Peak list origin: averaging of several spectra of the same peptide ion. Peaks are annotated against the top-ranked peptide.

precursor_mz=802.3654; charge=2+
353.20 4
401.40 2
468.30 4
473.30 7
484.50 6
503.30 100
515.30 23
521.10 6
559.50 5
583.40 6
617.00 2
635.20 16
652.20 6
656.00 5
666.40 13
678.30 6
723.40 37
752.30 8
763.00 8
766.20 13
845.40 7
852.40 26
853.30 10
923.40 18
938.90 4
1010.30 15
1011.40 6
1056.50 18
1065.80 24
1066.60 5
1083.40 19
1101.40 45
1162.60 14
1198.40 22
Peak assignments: {"y5": 503.30, "y6": 666.40, "y7": 723.40, "y8": 852.40, "y9": 923.40, "y10": 1010.30, "b7": 752.30, "b10": 1101.40, "y7-H2O^2": 353.20, "b10-H2O": 1083.40, "b11 or y12": 1198.40, "y8 isotope": 853.30, "y10 isotope": 1011.40}
Peptide call: LYESTSAEGYPSGSR
Confidence: 0.99
Molecular formula: C68H102N18O27
Calculated monoisotopic mass: 1602.7162 Da
Backbone bonds with an ion: 6 of 14
Source protein: Splicing factor U2AF-associated protein 2 (uap2, O43120)
Taxon: Schizosaccharomyces pombe
Residues whose order the peaks leave open: L1-T5, P11-R15

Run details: The origin of the sample is Schizosaccharomyces pombe. Fragmentation was done with CID. The fragment scans are low resolution (about ±0.5 m/z).